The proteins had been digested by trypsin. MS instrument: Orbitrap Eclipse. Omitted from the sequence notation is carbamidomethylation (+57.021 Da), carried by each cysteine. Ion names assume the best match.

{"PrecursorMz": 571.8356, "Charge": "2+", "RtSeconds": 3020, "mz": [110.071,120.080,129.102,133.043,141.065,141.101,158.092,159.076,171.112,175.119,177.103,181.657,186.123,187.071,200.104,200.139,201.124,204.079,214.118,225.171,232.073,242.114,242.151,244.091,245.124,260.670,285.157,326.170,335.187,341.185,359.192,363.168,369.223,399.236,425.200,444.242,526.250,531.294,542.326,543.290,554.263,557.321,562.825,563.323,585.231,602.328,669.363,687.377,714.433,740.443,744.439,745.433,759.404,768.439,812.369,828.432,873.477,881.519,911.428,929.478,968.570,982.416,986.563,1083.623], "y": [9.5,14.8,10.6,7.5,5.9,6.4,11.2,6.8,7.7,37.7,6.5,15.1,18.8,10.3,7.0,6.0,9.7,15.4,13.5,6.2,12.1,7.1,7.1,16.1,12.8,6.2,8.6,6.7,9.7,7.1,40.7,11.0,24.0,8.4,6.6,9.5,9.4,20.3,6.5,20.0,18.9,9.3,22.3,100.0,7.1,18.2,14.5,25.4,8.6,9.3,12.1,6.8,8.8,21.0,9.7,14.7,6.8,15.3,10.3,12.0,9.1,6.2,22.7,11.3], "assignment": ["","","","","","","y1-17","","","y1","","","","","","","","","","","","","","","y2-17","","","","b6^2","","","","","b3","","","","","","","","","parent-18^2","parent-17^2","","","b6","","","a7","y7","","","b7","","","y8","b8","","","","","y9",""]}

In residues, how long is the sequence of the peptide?
10 residues in total.

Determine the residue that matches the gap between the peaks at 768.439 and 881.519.
Measured gap 113.080 versus residue mass 113.084: a match to leucine or isoleucine (L/I).

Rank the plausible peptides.
1. RLEAQAVLSR (high)

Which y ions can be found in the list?
y1, y7, y8 and y9.

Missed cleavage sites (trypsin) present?
1 in total, after R1.